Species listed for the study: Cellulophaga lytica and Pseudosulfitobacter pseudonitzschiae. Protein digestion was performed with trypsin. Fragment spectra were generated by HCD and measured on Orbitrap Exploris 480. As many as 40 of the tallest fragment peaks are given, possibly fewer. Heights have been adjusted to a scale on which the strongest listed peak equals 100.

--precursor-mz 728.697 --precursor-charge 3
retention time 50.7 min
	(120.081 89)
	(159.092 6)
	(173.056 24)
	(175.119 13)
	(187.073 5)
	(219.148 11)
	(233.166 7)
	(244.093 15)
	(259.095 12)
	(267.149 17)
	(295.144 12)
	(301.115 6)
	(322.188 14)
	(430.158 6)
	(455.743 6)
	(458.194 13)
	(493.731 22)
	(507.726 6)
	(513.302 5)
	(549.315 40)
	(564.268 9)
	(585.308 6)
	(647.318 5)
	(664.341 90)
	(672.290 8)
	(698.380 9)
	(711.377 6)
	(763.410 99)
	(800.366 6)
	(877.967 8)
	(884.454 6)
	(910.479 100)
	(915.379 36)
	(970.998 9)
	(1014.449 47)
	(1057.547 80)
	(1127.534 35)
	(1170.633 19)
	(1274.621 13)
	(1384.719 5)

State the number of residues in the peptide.
20 residues.

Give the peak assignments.
175.119 = y1, 322.188 = y2, 549.315 = y4, 664.341 = y5, 763.410 = y6, 910.479 = y7, 455.743 = y7²⁺, 1057.547 = y8, 1170.633 = y9, 1384.719 = y11, 877.967 = y15²⁺, 970.998 = y17²⁺, 173.056 = b2, 244.093 = b3, 301.115 = b4, 430.158 = b5, 915.379 = b10, 458.194 = b10²⁺, 1014.449 = b11, 507.726 = b11²⁺, 1127.534 = b12, 564.268 = b12²⁺, 647.318 = y5-NH3, 187.073 = int. GE, 267.149 = int. FF-CO, 295.144 = int. FF, 120.081 = Imm-F

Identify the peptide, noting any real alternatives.
DGAGEGQGKDVLFFVDNIFR, 0.99

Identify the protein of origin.
ATP synthase subunit beta (atpD, F0RER9, Cellulophaga lytica), residues 266 to 285.

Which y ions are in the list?
y1, y2, y4, y5, y6, y7, y8, y9, y11, y15 and y17.

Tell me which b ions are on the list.
b2, b3, b4, b5, b10, b11 and b12.